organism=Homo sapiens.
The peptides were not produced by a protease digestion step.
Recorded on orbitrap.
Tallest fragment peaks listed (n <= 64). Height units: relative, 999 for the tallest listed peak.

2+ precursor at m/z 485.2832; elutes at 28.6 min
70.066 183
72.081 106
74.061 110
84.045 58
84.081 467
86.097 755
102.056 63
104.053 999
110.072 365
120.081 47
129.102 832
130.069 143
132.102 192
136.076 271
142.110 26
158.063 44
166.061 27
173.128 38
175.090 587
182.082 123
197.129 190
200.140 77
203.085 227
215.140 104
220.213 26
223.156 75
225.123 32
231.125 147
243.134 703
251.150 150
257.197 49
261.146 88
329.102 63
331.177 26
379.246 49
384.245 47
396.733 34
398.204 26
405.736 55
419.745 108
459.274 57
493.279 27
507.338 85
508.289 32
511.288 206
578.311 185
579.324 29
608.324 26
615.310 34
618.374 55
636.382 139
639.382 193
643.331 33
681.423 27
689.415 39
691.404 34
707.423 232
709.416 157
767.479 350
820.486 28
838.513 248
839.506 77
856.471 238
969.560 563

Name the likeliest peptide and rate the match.
MAKKHLEI, 99%

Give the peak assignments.
y1 (132.102), y2 (261.146), y4 (511.288), y5 (639.382), y6 (767.479), y6^2 (384.245), y7 (838.513), b2 (203.085), b3 (331.177), b4 (459.274), b6 (709.416), y2-H2O (243.134), y4-H2O (493.279), b6-H2O (691.404), a2 (175.090), a6 (681.423), parent (969.560), internal-AK (200.140), internal-HL-CO (223.156), internal-HL (251.150), internal-KK (257.197), internal-KHL (379.246), internal-KKHL (507.338), internal-KHLE (508.289), Imm-E-H2O (84.045), Imm-K-NH3 (84.081), Imm-L/I (86.097), Imm-E (102.056), Imm-M (104.053), Imm-H (110.072)

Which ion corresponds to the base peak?
What appears at m/z 104.053 is Imm-M, namely the immonium ion of methionine.

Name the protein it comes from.
Heat shock protein HSP 90-beta (HSP90AB1, P08238), residues 621 to 628 (not unique: other genes encoding it, 1).

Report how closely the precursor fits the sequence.
The deviation from the calculated m/z of 485.2811 is +4.2 ppm.